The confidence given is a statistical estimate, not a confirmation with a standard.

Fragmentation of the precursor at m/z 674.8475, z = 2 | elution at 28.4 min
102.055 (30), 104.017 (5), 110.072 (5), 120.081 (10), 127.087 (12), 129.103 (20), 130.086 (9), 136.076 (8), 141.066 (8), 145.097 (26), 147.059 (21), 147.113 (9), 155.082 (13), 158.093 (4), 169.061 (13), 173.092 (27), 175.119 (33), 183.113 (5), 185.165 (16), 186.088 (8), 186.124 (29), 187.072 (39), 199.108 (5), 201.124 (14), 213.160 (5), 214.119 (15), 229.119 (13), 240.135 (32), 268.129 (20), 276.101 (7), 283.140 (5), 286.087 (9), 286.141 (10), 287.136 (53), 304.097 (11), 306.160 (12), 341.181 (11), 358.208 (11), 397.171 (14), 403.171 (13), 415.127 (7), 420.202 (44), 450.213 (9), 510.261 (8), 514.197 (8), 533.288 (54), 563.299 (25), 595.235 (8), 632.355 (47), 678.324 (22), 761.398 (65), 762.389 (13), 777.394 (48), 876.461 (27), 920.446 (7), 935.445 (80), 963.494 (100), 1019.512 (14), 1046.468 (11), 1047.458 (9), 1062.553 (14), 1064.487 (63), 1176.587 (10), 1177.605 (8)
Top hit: TANVSVVDLTC[Propionamide]R, 99%
Formula: C55H97N17O20S | Bonds covered: 9 of 11 | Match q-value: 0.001 | Protein's organism: Homo sapiens | Precursor neutral mass: 1347.680 Da | Cleavage: one end was not made by the enzyme
Interpreted peaks: 145.097 [a2], 155.082 [b2-18], 158.093 [y1-17], 173.092 [b2], 175.119 [y1], 287.136 [b3], 450.213 [y3], 563.299 [y4], 678.324 [y5], 777.394 [y6], 876.461 [y7], 963.494 [y8], 1062.553 [y9]

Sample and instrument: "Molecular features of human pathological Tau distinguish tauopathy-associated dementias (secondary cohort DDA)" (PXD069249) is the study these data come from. Sample species: Homo sapiens. The sample: material: brain tissue, Brodmann area 39; extract: sarkosyl-insoluble fraction; clinical group: progressive supranuclear palsy. Cleavage enzyme: trypsin. MS2 spectra: HCD, acquired on Q Exactive HF.